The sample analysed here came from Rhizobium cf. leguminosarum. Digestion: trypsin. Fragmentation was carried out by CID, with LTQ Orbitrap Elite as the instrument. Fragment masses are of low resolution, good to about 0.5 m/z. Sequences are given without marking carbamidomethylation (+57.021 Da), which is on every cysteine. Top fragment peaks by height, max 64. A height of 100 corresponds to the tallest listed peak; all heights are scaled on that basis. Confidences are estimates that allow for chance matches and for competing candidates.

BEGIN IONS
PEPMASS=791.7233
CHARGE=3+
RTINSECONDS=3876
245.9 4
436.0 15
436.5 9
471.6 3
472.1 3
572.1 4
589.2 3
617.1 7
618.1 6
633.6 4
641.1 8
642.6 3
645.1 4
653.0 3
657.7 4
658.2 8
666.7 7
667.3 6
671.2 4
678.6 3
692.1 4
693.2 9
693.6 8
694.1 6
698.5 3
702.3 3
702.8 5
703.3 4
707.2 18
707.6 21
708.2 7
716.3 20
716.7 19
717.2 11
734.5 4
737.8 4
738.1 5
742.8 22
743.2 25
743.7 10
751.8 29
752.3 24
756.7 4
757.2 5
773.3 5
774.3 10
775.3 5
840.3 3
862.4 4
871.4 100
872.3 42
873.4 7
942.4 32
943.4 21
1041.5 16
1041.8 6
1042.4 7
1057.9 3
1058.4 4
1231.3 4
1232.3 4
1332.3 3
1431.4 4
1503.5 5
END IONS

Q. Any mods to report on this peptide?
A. Negative.

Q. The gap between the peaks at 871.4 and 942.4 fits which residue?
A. The gap amounts to 71.0; the matching residue is alanine (A) at residue mass 71.0.

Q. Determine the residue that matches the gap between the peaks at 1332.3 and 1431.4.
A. The gap amounts to 99.1; the matching residue is valine (V) at residue mass 99.1.

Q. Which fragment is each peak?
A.
436.0  y8++
471.6  y9++
589.2  y5
641.1  b5
657.7  b11-H2O++
666.7  b11++
707.2  b12-H2O++
716.3  b12++
742.8  b13-H2O++
751.8  b13++
774.3  y7
775.3  y7 isotope
871.4  y8
872.3  y8 isotope
942.4  y9
943.4  y9 isotope
1041.5  y10
1231.3  b10
1332.3  b11
1431.4  b12

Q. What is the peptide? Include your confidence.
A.
1. YQADYKEDAFTVAPGQSIELK (very high)

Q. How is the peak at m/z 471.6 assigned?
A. You are looking at y9++ at m/z 471.6, which corresponds to the last 9 residues (APGQSIELK), charge 2+.

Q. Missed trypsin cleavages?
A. Uncut after K6; total 1.